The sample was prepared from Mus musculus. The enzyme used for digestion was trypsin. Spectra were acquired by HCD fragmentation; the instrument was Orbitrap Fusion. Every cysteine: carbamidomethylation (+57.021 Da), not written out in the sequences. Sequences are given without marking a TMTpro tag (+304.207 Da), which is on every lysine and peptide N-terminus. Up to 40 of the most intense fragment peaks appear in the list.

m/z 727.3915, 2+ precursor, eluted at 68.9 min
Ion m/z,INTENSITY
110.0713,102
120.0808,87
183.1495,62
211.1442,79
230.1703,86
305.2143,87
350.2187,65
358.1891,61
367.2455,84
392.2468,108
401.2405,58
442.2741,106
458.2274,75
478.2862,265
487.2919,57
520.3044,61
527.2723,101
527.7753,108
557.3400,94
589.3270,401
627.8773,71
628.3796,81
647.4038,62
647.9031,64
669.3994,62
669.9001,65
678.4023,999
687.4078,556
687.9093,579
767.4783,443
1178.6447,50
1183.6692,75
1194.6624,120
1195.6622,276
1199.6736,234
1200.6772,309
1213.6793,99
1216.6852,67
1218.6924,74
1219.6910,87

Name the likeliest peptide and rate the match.
SQS[Phospho]PLRPLAT [99%]

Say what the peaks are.
305.2143 tag ion; 367.2455 PLR internal; 392.2468 b1; 401.2405 y4; 478.2862 b6-H3PO4^2+; 520.3044 b2; 527.2723 b6^2+; 527.7753 b6^2+ iso1; 557.3400 y5; 589.3270 b3-H3PO4; 678.4023 parent-H3PO4^2+; 767.4783 y7

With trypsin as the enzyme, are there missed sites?
No missed cleavages.

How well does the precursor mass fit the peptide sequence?
The calculated m/z comes out at 727.3904, for an error of +1.5 ppm.

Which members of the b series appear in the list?
b1, b2 and b6.